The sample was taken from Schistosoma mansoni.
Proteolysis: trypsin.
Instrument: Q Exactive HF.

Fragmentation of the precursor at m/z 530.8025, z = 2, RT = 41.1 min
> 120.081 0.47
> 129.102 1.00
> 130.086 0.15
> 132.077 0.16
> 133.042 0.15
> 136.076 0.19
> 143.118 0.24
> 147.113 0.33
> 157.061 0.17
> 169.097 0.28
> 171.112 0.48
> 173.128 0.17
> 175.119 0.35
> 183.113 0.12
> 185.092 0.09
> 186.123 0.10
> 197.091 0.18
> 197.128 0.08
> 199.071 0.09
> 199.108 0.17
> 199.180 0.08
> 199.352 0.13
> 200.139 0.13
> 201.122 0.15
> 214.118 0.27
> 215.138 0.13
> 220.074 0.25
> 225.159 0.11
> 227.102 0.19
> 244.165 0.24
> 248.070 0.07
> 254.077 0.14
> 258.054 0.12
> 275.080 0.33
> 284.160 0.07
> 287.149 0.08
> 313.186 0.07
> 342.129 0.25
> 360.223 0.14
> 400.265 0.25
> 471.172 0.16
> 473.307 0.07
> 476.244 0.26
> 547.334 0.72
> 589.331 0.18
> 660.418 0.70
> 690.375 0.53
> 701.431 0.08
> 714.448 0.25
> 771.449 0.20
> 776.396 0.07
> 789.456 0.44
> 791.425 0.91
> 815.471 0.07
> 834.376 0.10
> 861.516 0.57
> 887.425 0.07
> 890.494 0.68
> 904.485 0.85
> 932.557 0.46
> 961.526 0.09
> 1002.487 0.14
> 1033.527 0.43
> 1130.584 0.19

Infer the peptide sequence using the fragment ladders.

The uncharged mass of the precursor at m/z 530.8025 (2+) is 1059.590 Da.

Series: y; read from: C-terminus; start: water plus a proton (19.018):
y1 175.119: +156.101 = R
y ion 476.244: +301.125 = possibly D + W
y ion 589.331: +113.087 = L/I
y ion 690.375: +101.044 = T
y ion 791.425: +101.050 = T
y ion 890.494: +99.069 = V
y ion 961.526: +71.032 = A
Last y ion to MH+: 99.07 = V

With a proton (1.007) as the starting point, the b ladder from the N-terminus reads:
b2 171.112: +170.105 = possibly A + V, or G + L/I
b ion 771.449: +600.337 = unidentified residues
Step from the last b ion to MH+ less water: 271.14 = possibly D + R

Joining the ladders at b 771.449 and y 476.244: 186.09 = possibly W, or S + V
Joining the ladders at b 771.449 and y 175.119: 115.04 = D

Combined: VAVTTL[186.09 Da]DR. These steps give only the mass of each gap. Each L may be isoleucine.

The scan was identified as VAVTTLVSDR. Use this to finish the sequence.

The gap of 186.09 is VS, calculated 186.100.
Total: 1059.592 Da calculated, 1059.590 Da from the precursor.

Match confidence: 0.99
Peak identities: {"143.118": "a2", "171.112": "b2", "175.119": "y1", "476.244": "y4", "589.331": "y5", "690.375": "y6", "771.449": "b8", "791.425": "y7", "890.494": "y8", "961.526": "y9"}
Likely co-fragmented peptide: VNC[Carbamidomethyl]SPEDELFRPK, 3+, precursor 530.92. Ions: y1 147.113, b2 214.118, y2 244.165, y3 400.265, y4 547.334, y5 660.418, y6 789.456, y7 904.485, y8 1033.527, y9 1130.584